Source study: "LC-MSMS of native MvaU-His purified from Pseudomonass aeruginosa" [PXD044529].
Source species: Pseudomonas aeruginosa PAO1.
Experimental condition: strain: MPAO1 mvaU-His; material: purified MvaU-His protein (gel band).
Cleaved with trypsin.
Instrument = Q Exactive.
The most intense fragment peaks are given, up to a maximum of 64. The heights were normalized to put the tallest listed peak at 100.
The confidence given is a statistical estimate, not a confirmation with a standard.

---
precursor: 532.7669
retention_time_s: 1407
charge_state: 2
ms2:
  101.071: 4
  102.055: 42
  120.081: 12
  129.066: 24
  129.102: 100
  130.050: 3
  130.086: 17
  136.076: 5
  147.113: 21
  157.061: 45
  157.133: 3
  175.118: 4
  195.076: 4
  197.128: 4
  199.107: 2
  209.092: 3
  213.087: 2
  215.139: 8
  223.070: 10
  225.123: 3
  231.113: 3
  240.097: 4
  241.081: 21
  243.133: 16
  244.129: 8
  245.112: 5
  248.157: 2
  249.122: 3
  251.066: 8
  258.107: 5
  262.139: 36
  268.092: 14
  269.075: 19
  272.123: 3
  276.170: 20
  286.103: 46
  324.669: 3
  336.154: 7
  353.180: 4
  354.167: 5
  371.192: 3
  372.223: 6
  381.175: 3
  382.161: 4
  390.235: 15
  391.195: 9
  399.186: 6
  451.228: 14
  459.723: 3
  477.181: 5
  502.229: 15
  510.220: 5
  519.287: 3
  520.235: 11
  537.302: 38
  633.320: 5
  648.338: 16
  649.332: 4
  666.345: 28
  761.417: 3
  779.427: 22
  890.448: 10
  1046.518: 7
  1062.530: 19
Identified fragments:
* 147.113 = y1 +K
* 262.139 = y2 +D
* 390.235 = y3 +K
* 537.302 = y4 +F
* 666.345 = y5 +E
* 779.427 = y6 +L
* 157.061 = b1 +[+27.9949]-Q
* 286.103 = b2 +E
* 399.186 = b3 +L
* 129.102 = y1-H2O
* 130.086 = y1-NH3
* 244.129 = y2-H2O
* 245.112 = y2-NH3
* 372.223 = y3-H2O
* 519.287 = y4-H2O
* 648.338 = y5-H2O
* 324.669 = y5-H2O++
* 761.417 = y6-H2O
* 268.092 = b2-H2O
* 269.075 = b2-NH3
* 381.175 = b3-H2O
* 382.161 = b3-NH3
* 510.220 = b4-H2O
* 129.066 = a1
* 258.107 = a2
* 371.192 = a3
* 215.139 = EL-CO internal
* 225.123 = EL-H2O internal
* 243.133 = EL internal
* 276.170 = FK internal
* 391.195 = FKD internal
* 520.235 = EFKD internal
* 101.071 = imm. Q
* 102.055 = imm. E
* 120.081 = imm. F
ID: [+27.9949]-QELEFKDK
Match probability: 0.85
Modifications: formylation on the N-terminus; Elemental formula: C47H73N11O17; Theoretical neutral mass: 1063.5186 Da; Error: +0.6 ppm; Matched intensity: 77%; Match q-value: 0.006; Protein's organism: Pseudomonas aeruginosa; Observed mass: 1063.519 Da